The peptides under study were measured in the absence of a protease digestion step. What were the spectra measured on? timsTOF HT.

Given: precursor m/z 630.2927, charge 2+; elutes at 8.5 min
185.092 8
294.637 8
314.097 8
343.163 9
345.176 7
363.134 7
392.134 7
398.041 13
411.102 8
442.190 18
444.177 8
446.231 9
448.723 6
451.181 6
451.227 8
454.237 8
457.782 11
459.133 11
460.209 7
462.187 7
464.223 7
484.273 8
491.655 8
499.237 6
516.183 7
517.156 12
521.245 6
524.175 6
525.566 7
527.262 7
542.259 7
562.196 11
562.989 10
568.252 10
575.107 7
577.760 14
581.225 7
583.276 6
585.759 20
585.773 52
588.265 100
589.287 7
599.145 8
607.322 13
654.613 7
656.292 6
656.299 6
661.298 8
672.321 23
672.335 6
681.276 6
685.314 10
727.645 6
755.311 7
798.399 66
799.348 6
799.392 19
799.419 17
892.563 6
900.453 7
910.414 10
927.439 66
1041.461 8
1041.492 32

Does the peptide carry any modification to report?
None to report.

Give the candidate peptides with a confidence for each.
KSENEPIENEA
Confidence: firm, 99%

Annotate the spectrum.
  462.187 y4
  672.321 y6
  345.176 b3
  588.265 b5
  294.637 b5++
  685.314 b6
  343.163 b6++
  798.399 b7
  927.439 b8
  464.223 b8++
  1041.492 b9
  521.245 b9++
  585.773 b10++
  444.177 y4-H2O
  442.190 b4-NH3
  910.414 b8-NH3
  583.276 int PIENE

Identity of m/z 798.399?
m/z 798.399: b7, the first 7 residues (KSENEPI), charge 1+.

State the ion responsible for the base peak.
The signal at m/z 588.265 is annotated b5: the first 5 residues (KSENE), charge 1+.

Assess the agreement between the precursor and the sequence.
Since the calculated m/z is 630.2911, the error works out to +2.5 ppm.

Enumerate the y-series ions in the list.
y4 and y6.